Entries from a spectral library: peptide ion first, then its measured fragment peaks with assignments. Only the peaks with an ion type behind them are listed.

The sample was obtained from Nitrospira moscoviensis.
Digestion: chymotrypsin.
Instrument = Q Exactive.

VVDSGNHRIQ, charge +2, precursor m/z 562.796
110.072: 10.7 immonium H
147.078: 9.7 y1
171.149: 100.0 a2
199.145: 21.0 b2
314.171: 10.5 b3
362.703: 8.3 y6²⁺
433.220: 9.9 b8²⁺
553.314: 12.7 y4
724.381: 17.5 y6
811.414: 32.0 y7
909.416: 9.0 y8-NH3
926.447: 46.1 y8
Assignment confidence: 0.99